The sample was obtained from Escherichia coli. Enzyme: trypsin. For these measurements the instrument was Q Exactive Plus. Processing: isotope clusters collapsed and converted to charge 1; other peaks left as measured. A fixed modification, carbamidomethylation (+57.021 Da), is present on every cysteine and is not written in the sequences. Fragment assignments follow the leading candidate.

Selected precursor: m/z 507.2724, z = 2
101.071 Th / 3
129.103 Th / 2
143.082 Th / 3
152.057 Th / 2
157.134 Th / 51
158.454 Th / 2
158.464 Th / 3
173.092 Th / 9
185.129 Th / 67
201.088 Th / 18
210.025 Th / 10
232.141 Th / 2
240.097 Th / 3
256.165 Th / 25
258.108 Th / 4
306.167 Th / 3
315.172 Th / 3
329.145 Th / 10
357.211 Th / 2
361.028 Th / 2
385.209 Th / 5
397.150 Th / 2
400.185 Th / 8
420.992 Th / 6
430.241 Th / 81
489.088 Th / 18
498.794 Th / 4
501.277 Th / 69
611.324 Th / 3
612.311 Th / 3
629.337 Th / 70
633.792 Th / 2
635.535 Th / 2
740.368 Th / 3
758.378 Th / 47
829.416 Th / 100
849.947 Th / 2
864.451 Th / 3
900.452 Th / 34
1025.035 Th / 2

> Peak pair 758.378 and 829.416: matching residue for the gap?
The gap amounts to 71.038; the matching residue is alanine (A) at residue mass 71.037.

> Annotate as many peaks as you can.
- imm(Q), 101.071
- int(AA), 143.082
- a2, 157.134
- int(AE-CO), 173.092
- b2, 185.129
- int(AE), 201.088
- y2, 232.141
- int(EQ-H2O), 240.097
- b3, 256.165
- int(EQ), 258.108
- y6-H2O²⁺, 306.167
- y6²⁺, 315.172
- int(AEQ), 329.145
- a4, 357.211
- b4, 385.209
- int(AAEQ), 400.185
- y4, 430.241
- y5, 501.277
- y6-H2O, 611.324
- y6-NH3, 612.311
- y6, 629.337
- y7-H2O, 740.368
- y7, 758.378
- y8, 829.416
- y9, 900.452

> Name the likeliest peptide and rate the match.
#1 LAAEQAPTGR (confidence 0.99)